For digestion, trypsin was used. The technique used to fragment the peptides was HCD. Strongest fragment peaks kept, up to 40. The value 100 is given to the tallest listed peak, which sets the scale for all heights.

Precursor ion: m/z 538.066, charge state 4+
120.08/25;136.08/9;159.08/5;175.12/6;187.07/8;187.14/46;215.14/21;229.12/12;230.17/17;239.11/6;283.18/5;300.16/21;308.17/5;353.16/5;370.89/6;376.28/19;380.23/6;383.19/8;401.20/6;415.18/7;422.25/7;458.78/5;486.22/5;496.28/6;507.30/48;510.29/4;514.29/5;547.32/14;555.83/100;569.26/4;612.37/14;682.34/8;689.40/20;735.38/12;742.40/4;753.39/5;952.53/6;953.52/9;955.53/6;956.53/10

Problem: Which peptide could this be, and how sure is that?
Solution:
1. TLIDALDAILPPARPTDK[+229.1629] | very high, 99%

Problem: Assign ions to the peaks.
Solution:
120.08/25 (?);136.08/9 (?);159.08/5 (internal DA-CO);175.12/6 (?);187.07/8 (internal DA);187.14/46 (a(2));215.14/21 (b(2));229.12/12 (internal ID);230.17/17 (cleaved tag);239.11/6 (?);283.18/5 (?);300.16/21 (internal IDA);308.17/5 (?);353.16/5 (?);370.89/6 (y(8)³⁺);376.28/19 (y(1));380.23/6 (?);383.19/8 (?);401.20/6 (?);415.18/7 (internal DALD);422.25/7 (internal PPAR);458.78/5 (y(6)²⁺);486.22/5 (?);496.28/6 (b(5)-H2O);507.30/48 (y(7)²⁺);510.29/4 (?);514.29/5 (b(5));547.32/14 (y(8)-NH3²⁺);555.83/100 (y(8)²⁺);569.26/4 (?);612.37/14 (y(9)²⁺);682.34/8 (?);689.40/20 (y(4));735.38/12 (?);742.40/4 (b(7));753.39/5 (?);952.53/6 (?);953.52/9 (?);955.53/6 (?);956.53/10 (?)

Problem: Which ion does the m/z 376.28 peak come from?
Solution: The ion at m/z 376.28 is y(1), corresponding to the last residue (K), charge 1+.

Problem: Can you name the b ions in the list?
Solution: b2, b5 and b7.

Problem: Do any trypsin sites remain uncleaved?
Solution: Zero.

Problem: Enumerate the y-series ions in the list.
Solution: y1, y4, y6, y7, y8 and y9.